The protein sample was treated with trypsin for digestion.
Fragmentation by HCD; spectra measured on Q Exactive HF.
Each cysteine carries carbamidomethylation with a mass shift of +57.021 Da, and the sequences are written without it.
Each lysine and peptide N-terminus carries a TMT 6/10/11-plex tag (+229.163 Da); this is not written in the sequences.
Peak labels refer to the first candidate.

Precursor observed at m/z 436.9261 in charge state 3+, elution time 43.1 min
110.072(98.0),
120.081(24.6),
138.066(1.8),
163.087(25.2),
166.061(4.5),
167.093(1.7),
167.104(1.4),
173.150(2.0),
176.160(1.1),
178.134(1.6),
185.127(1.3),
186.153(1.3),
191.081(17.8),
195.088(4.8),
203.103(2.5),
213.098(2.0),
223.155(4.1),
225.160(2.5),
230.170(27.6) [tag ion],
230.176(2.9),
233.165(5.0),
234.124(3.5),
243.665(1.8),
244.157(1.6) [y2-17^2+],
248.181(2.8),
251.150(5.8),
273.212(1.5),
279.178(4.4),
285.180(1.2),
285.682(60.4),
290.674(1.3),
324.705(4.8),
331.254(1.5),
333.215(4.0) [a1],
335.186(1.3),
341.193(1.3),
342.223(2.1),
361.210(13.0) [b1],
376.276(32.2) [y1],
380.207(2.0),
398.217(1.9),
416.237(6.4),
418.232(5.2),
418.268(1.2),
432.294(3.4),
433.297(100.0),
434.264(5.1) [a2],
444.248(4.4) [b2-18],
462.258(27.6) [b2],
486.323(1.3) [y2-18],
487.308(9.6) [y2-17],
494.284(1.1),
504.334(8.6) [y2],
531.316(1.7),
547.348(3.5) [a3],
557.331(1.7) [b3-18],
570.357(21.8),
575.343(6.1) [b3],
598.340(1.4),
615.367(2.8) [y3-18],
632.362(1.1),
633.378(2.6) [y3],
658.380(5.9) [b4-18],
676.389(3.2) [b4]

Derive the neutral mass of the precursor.
A neutral mass of 1307.756 Da follows from (m/z − 1.00728) × 3.

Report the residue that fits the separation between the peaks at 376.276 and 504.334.
Gap of 128.058 observed, consistent with residue mass 128.059 for glutamine (Q).

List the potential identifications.
  MTITEQK (99%)

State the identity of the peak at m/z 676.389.
m/z 676.389 is due to b4, that is, the first 4 residues (MTIT), charge 1+.

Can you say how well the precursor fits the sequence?
The calculated m/z is 436.9248, so the error is +3.1 ppm.

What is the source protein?
ATP-binding cassette sub-family D member 3 (ABCD3, P28288), residues 254 to 260.